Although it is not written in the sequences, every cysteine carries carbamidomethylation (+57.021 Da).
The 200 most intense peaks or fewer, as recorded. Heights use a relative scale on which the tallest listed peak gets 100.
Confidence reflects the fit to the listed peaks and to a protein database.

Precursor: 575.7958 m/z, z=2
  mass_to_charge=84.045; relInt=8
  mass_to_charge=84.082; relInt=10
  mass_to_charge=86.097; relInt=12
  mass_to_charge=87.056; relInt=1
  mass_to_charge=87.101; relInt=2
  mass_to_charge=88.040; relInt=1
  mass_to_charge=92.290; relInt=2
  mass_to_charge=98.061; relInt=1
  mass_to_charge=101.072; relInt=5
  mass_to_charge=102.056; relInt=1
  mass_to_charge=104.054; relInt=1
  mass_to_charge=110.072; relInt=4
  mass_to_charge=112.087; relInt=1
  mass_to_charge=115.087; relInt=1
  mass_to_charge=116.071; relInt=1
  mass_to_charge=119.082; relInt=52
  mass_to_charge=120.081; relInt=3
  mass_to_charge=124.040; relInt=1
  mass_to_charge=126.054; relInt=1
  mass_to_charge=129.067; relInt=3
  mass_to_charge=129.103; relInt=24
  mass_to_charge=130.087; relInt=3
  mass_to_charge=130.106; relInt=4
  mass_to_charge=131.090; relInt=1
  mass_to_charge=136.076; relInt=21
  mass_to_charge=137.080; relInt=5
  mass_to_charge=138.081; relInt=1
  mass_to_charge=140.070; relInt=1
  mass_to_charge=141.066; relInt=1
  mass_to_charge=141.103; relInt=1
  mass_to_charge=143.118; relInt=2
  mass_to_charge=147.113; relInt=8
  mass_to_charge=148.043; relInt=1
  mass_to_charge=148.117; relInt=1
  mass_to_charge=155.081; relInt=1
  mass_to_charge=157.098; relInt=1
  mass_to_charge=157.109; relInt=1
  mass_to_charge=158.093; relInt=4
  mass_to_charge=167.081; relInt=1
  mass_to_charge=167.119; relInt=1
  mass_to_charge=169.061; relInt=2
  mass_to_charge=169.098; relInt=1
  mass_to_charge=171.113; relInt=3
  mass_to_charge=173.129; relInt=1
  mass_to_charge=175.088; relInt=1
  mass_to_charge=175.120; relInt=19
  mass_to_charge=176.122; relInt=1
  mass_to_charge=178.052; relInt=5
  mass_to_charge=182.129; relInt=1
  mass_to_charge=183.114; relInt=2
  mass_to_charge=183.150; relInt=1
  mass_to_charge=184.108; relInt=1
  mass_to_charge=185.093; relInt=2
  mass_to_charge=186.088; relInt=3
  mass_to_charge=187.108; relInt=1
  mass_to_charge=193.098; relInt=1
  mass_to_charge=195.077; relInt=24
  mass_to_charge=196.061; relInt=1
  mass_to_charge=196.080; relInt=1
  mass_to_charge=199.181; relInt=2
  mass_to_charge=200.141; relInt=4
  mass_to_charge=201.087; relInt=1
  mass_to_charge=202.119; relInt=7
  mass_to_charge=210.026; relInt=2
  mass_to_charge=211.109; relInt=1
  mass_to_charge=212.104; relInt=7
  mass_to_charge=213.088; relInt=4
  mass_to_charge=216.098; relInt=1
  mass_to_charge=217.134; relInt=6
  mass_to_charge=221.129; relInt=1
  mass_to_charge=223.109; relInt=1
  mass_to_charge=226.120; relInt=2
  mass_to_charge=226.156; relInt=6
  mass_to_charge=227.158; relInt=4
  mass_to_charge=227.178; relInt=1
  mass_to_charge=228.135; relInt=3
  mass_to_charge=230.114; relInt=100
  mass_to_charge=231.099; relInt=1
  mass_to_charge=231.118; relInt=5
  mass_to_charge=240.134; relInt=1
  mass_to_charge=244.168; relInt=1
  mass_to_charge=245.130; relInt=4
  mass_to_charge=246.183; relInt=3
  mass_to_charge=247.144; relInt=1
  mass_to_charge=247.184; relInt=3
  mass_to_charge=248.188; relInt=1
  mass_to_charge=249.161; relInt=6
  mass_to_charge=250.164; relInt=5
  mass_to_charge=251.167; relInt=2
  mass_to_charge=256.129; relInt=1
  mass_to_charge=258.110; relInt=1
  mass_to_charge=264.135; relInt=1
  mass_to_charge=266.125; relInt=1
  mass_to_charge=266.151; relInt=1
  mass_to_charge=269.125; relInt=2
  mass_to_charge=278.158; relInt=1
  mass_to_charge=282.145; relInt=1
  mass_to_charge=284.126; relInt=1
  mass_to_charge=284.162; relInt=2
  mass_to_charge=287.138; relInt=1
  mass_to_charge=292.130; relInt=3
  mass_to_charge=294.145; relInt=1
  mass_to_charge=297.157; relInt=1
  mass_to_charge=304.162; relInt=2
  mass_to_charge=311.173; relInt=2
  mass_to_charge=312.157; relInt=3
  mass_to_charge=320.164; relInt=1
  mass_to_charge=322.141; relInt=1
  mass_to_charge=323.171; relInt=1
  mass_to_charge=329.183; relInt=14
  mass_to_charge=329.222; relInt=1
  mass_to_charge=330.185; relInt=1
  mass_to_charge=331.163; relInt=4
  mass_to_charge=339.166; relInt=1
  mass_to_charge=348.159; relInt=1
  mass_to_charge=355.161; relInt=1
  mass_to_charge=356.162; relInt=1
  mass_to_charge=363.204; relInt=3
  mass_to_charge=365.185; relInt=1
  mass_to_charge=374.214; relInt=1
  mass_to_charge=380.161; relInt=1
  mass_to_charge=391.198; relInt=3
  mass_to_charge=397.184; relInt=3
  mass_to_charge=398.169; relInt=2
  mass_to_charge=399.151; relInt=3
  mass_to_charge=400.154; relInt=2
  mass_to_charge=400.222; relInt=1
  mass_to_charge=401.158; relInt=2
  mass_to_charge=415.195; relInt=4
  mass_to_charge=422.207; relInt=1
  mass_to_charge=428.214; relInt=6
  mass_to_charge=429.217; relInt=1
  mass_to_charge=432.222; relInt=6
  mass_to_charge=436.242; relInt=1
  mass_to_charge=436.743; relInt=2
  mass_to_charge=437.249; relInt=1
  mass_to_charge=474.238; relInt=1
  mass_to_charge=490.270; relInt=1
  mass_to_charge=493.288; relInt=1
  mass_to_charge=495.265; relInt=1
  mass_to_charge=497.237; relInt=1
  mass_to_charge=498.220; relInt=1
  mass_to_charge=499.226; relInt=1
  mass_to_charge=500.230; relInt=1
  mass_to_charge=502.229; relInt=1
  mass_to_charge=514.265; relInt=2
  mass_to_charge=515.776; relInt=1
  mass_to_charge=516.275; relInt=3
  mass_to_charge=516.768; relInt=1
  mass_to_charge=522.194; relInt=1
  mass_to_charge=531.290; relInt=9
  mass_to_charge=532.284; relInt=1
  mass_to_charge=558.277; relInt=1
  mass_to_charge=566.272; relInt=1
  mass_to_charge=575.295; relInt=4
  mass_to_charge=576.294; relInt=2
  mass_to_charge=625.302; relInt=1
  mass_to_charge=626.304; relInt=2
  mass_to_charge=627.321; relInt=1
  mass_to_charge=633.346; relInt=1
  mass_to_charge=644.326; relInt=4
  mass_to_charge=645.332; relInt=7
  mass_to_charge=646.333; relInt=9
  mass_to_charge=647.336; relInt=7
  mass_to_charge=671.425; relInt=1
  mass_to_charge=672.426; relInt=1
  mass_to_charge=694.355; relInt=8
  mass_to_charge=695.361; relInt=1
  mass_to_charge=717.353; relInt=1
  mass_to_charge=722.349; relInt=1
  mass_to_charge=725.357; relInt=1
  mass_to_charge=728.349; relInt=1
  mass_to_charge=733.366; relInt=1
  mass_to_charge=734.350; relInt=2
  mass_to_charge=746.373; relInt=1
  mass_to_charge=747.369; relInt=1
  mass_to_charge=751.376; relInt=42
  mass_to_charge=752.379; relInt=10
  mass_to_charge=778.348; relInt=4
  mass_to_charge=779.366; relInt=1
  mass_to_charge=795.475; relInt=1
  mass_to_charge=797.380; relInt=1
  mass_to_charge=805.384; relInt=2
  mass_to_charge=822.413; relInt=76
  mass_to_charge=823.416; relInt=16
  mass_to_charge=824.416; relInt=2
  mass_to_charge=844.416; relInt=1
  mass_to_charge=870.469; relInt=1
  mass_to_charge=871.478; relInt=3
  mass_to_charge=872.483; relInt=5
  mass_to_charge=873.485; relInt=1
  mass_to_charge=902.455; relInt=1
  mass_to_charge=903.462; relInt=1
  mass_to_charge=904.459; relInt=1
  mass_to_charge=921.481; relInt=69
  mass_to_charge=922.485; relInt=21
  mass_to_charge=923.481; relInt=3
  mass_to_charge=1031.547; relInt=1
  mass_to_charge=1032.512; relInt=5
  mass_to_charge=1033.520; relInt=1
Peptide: TQVAGYVQER [0.99]
Mods: none; Formula: C49H79N15O17; Theoretical neutral mass: 1149.5778 Da; Precursor error: -0.7 ppm; Intensity explained: 58%; Backbone bonds with an ion: 8 of 9; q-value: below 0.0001; Neutral mass: 1149.577 Da
Identified fragments:
b_2+: 230.114
y_7+: 822.413
y_8+: 921.481
y_6+: 751.376
immonium Y: 136.076
y_8+ M+1: 922.485
y_1+: 175.120
y_7+ M+1: 823.416
b_3+: 329.183
y_6+ M+1: 752.379
y_4+: 531.290
y_5+: 694.355
immonium E-H2O: 84.045
b_2-H2O+: 212.104
a_2+: 202.119
y_3+: 432.222
b_2+ M+1: 231.118
immonium Q: 101.072
immonium Y M+1: 137.080
y_9-NH3+: 1032.512
y_3-NH3+: 415.195
b_2-NH3+: 213.088
int(QV-CO): 200.141
y_1-NH3+: 158.093
int(QV): 228.135
int(AGY): 292.130
int(VA): 171.113
b_3-NH3+: 312.157
int(AG): 129.067
y_8+ M+2: 923.481
int(YVQ): 391.198
y_2+: 304.162
b_3-H2O+: 311.173
y_4-NH3+: 514.265
y_7+ M+2: 824.416
y_6-NH3+: 734.350
y_7-NH3+: 805.384
int(VA-CO): 143.118
int(QE): 258.110
y_9-NH3+ M+1: 1033.520
b_3+ M+1: 330.185
immonium R-NH3: 112.087
immonium E: 102.056
y_5+ M+1: 695.361
b_4+: 400.222
y_1-H2O+: 157.109
y_6-H2O+: 733.366
int(GYV): 320.164
y_2-NH3+: 287.138
y_5-NH3++: 339.166
immonium Y M+2: 138.081
y_1+ M+1: 176.122

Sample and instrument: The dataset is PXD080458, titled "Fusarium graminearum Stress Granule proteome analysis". The sample derives from Fusarium graminearum. Sample details: extract: stress granule-enriched fraction. Cleaved with trypsin. Instrument of acquisition: Q Exactive.